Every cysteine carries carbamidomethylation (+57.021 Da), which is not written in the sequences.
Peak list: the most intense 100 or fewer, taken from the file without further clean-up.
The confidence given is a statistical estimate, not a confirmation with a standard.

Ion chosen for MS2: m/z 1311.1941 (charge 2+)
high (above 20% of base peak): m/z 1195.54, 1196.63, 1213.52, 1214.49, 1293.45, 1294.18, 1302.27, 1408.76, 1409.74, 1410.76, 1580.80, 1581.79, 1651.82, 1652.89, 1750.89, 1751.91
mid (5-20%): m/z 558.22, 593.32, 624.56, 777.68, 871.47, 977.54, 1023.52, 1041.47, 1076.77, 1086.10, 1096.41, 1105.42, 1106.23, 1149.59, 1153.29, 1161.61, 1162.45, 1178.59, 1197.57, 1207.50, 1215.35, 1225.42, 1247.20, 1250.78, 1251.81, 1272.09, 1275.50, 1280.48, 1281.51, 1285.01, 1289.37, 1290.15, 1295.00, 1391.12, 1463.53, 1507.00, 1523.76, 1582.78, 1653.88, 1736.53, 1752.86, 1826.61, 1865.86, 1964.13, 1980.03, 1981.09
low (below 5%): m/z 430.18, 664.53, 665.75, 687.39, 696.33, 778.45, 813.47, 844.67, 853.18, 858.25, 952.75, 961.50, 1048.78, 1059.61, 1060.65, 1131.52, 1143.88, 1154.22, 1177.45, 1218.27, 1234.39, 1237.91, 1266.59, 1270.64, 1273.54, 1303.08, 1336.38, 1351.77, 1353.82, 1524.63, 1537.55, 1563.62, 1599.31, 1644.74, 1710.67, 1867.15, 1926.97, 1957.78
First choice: EVAIKTNDVAGDGTTTATVLAYAIAR (almost certain)
PTMs: none; Calculated mass: 2620.3708 Da; Mass error: +1.1 ppm; From protein: Chaperonin GroEL (groEL, P0C923); Position in protein: 75-100; Taxon: Borreliella burgdorferi; Measured neutral mass: 2620.374 Da
Marked peaks: 430.18 -> y4; 593.32 -> y5; 871.47 -> b8; 977.54 -> y9; 1023.52 -> b10-H2O; 1041.47 -> b10; 1131.52 -> y11-H2O; 1149.59 -> y11; 1161.61 -> y23^2; 1195.54 -> b12-H2O; 1213.52 -> b12; 1214.49 -> b12 M+1; 1250.78 -> y12; 1251.81 -> y12 M+1; 1270.64 -> b13; 1302.27 -> parent-H2O^2; 1351.77 -> y13; 1408.76 -> y14; 1409.74 -> y14 M+1; 1523.76 -> y15; 1524.63 -> y15 M+1; 1580.80 -> y16; 1581.79 -> y16 M+1; 1644.74 -> b17; 1651.82 -> y17; 1652.89 -> y17 M+1; 1750.89 -> y18; 1751.91 -> y18 M+1; 1865.86 -> y19; 1980.03 -> y20; 1981.09 -> y20 M+1

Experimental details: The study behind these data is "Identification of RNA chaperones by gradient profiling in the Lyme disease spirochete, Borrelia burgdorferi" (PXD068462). The sample is from Borreliella burgdorferi. Gradient profiling of Borrelia burgdorferi lysate on a glycerol gradient to find RNA-binding proteins that co-sediment with small RNAs and nascent mRNAs. Proteins in each gradient fraction of one lysate were identified by label-free LC-MS/MS; candidate proteins were then tested for RNA chaperone activity in vitro. Recorded for this sample: run type: fraction series; strain: B31-5A4; material: cell lysate; medium: BSK-II medium; extract: glycerol gradient 10-40% fraction; fraction: fraction 5. Protease for the digest: trypsin. How were the spectra acquired? On LTQ Orbitrap Velos, using CID. Fragment m/z values are accurate only to about 0.5.